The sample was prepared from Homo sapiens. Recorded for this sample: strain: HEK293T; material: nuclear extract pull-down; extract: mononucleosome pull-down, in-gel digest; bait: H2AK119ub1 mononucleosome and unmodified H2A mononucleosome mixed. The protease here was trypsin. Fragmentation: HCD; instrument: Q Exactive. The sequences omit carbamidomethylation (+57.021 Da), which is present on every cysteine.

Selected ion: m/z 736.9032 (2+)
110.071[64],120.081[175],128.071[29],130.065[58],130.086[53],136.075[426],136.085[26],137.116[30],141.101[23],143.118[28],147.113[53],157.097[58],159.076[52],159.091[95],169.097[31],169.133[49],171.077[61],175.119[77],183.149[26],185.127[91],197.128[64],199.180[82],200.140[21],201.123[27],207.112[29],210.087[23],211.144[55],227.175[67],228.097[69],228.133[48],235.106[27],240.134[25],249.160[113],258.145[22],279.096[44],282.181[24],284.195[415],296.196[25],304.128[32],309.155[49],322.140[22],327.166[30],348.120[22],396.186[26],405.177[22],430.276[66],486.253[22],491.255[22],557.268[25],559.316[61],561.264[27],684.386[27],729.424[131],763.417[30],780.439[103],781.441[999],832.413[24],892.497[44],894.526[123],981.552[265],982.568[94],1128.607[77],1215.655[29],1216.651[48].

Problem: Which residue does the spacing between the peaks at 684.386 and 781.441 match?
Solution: That is a gap of 97.055, so it matches proline (P) (residue mass 97.053).

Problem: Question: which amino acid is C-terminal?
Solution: The residue is arginine (R).

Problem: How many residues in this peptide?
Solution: The peptide has 14 residues.

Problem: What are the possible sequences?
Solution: VGTSFSIPVVSDVR(+10) (confidence 0.99)

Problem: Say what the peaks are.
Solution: [(185.127, "y1"), (284.195, "y2"), (486.253, "y4"), (684.386, "y6"), (781.441, "y7"), (894.526, "y8"), (981.552, "y9"), (1128.607, "y10"), (1215.655, "y11"), (157.097, "b2"), (258.145, "b3"), (240.134, "b3-H2O"), (327.166, "b4-H2O"), (561.264, "b6-H2O"), (159.076, "int. GT"), (169.133, "int. PV-CO"), (183.149, "int. IP-CO"), (197.128, "int. PV"), (201.123, "int. SI"), (207.112, "int. SF-CO"), (211.144, "int. IP"), (235.106, "int. SF"), (296.196, "int. PVV"), (304.128, "int. SFS-H2O"), (322.140, "int. SFS"), (120.081, "imm(F)")]

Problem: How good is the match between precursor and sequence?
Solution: The error is +0.6 ppm, given a calculated m/z of 736.9028.

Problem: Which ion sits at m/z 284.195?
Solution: At m/z 284.195 the ion is y2, which denotes the last 2 residues (VR), charge 1+.

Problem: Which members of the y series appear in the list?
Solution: y1, y2, y4, y6, y7, y8, y9, y10 and y11.

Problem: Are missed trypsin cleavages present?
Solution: None.